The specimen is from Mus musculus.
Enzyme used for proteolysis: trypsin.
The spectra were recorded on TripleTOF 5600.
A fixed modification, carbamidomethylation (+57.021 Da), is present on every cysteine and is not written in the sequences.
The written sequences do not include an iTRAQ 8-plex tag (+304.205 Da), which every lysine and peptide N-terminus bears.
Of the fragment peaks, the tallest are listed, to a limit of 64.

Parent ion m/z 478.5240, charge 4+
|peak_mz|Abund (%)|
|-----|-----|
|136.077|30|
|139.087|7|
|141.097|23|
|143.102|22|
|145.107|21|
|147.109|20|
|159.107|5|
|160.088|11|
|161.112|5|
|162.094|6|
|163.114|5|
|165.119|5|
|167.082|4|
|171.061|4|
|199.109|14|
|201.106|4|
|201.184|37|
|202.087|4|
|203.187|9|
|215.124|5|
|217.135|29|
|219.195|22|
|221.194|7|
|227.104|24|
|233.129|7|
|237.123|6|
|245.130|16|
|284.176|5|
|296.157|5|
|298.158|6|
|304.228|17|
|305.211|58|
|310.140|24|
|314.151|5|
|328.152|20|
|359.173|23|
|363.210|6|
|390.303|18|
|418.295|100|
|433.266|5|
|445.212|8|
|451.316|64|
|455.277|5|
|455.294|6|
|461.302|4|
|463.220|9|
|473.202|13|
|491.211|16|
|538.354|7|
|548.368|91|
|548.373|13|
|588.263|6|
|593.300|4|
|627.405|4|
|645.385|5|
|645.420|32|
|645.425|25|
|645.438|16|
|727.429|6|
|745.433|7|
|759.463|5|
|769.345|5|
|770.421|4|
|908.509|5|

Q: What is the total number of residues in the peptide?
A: Its length is 11 residues.

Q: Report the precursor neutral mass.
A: M = (m/z − 1.00728) × 4 = 1910.067 Da.

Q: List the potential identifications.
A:
* IPETYPFNPPK 99%

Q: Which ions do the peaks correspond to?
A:
136.077	imm. Y
305.211	tag ion
310.140	internal PET-H2O
328.152	internal PET
359.173	internal PFN
390.303	a1
418.295	b1
451.316	y1
491.211	internal PETY
548.373	y2
588.263	internal PETYP
645.425	y3
727.429	b4-H2O
745.433	b4
759.463	y4
908.509	b5

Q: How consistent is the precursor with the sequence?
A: The theoretical m/z is 478.5264, which gives an error of -4.9 ppm.

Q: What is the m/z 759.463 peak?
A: Identity of m/z 759.463: y4 - the last 4 residues (NPPK), charge 1+.

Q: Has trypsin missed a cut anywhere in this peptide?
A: Missed cleavages: none.

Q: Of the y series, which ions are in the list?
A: y1, y2, y3 and y4.